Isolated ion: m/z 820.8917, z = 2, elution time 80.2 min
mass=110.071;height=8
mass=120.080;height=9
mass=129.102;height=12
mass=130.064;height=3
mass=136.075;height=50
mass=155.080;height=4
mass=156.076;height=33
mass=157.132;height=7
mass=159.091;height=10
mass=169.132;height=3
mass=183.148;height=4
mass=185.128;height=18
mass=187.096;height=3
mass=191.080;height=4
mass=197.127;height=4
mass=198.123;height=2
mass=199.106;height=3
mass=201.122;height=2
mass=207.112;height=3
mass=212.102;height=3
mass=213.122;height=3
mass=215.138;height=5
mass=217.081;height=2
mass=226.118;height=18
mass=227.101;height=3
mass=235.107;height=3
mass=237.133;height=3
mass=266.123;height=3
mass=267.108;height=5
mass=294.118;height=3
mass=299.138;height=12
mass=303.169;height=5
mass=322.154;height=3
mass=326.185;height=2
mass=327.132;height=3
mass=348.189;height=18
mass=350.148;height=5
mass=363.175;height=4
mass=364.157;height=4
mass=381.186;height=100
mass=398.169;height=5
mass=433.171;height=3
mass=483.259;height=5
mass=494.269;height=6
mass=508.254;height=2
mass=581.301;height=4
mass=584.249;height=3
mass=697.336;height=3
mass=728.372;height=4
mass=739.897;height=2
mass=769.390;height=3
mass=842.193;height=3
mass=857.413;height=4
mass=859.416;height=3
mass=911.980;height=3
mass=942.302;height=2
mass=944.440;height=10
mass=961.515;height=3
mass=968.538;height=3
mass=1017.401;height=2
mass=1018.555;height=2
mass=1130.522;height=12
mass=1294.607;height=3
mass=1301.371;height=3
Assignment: IAYYWSEFSIPQH
Probability correct: 0.99
Modifications: none
Chemical formula: C80H105N17O21
Monoisotopic mass: 1639.7671 Da
Mass error: +1.1 ppm
Explained intensity: 77%
Bond coverage: 10 of 12
Protein match: Suppressor of tumorigenicity 14 protein (ST14, Q9Y5Y6)
Position in protein: 152-164
Organism: Homo sapiens
Peak labels: 156.076 (y1) | 381.186 (y3) | 494.269 (y4) | 581.301 (y5) | 728.372 (y6) | 857.413 (y7) | 944.440 (y8) | 1130.522 (y9) | 185.128 (b2) | 348.189 (b3) | 697.336 (b5) | 266.123 (y2-H2O) | 267.108 (y2-NH3) | 363.175 (y3-H2O) | 364.157 (y3-NH3) | 157.132 (a2) | 198.123 (int PQ-CO) | 201.122 (int SI) | 207.112 (int AY-CO) | 217.081 (int SE) | 226.118 (int PQ) | 235.107 (int AY) | 299.138 (int YY-CO) | 322.154 (int YW-CO) | 327.132 (int YY) | 350.148 (int YW) | 398.169 (int AYY) | 584.249 (int AYYW) | 110.071 (imm. H) | 120.080 (imm. F) | 136.075 (imm. Y) | 159.091 (imm. W)

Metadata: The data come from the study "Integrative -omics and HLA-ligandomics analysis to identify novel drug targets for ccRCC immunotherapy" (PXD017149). The sample was obtained from Homo sapiens. Sample preparation did not include digestion with a protease. The fragmentation method was HCD, and the measurements were made on LTQ Orbitrap.